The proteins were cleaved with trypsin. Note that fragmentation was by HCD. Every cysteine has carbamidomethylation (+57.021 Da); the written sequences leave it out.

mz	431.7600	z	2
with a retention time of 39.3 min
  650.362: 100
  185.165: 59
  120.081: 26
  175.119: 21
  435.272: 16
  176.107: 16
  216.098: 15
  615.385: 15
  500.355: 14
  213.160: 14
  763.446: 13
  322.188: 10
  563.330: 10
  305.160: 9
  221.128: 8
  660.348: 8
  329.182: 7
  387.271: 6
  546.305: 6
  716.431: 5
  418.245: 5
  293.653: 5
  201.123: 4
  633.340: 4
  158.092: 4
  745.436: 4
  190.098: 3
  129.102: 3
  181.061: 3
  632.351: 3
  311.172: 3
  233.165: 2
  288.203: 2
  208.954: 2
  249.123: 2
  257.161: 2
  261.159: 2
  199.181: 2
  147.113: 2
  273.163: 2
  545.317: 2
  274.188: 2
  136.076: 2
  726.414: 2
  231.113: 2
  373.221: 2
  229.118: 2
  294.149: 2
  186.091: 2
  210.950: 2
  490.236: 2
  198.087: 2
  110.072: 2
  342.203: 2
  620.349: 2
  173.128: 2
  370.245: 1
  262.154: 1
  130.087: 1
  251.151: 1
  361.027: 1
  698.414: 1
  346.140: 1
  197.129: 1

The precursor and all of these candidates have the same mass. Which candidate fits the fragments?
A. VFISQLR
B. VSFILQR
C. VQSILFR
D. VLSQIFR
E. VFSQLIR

VLSQIFR (D).

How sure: 99%
Matched peaks:
120.08  immonium F
158.09  y1-NH3
173.13  internal-LS-CO
175.12  y1
185.17  a2
198.09  internal-SQ-H2O
201.12  internal-LS
213.16  b2
216.10  internal-SQ
233.17  internal-IF-CO
261.16  internal-IF
305.16  y2-NH3
311.17  internal-LSQ-H2O
322.19  y2
329.18  internal-LSQ
373.22  y6-H2O^2
418.25  y3-NH3
435.27  y3
545.32  y4-H2O
546.31  y4-NH3
563.33  y4
632.35  y5-H2O
633.34  y5-NH3
650.36  y5
745.44  y6-H2O
763.45  y6